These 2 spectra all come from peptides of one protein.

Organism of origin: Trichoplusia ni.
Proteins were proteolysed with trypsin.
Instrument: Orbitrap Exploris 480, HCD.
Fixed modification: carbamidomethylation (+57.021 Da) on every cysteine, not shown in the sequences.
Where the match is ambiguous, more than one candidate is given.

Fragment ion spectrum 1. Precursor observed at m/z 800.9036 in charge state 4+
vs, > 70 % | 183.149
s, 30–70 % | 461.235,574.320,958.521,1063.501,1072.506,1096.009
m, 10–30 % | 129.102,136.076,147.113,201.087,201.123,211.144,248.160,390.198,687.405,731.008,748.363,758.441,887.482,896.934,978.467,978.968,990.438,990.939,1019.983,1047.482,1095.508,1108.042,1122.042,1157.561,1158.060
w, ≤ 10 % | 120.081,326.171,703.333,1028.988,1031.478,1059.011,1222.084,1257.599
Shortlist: {"VTFRDEPGEGSGVARSFYTSVAEALLANEK": 0.99}
Assignments: 120.081 immonium F, 129.102 y1-H2O, 136.076 immonium Y, 147.113 y1, 201.087 int AE, 201.123 b2, 390.198 y3, 461.235 y4, 574.320 y5, 687.405 y6, 748.363 b6, 758.441 y7, 887.482 y8, 896.934 b17++, 958.521 y9, 978.467 b18++, 978.968 b18++ iso1, 1019.983 b19-H2O++, 1028.988 b19++, 1031.478 b9, 1063.501 b20-H2O++, 1072.506 b20++, 1122.042 b21++, 1157.561 b22++, 1158.060 b22++ iso1, 1222.084 b23++, 1257.599 b24++

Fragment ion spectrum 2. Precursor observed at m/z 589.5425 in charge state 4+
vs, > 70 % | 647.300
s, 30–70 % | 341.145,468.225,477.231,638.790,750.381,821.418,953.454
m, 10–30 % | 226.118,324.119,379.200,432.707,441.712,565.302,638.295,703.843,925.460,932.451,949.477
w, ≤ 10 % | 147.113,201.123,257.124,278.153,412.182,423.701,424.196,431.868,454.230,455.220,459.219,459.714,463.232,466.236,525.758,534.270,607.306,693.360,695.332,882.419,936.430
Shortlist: {"QQRGHSSTAPQDLQAGQSVTMK": 0.99}
Assignments: 147.113 y1, 201.123 int VT, 226.118 int PQ, 257.124 b2, 278.153 y2, 341.145 int PQD, 379.200 y3, 412.182 int APQD, 431.868 b12+++, 432.707 b8-H2O++, 441.712 b8++, 454.230 int PQDL, 466.236 y9-H2O++, 468.225 b9-H2O++, 477.231 b9++, 525.758 b10++, 565.302 y5, 607.306 b5, 638.295 b12-H2O++, 638.790 b12-NH3++, 647.300 b12++, 693.360 y6, 695.332 b13-NH3++, 703.843 b13++, 750.381 y7, 821.418 y8, 882.419 b8, 925.460 a9, 932.451 y9-NH3, 936.430 b9-NH3, 949.477 y9, 953.454 b9

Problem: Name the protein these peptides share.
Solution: HECT-type E3 ubiquitin transferase (LOC113492745, A0A7E5VD20).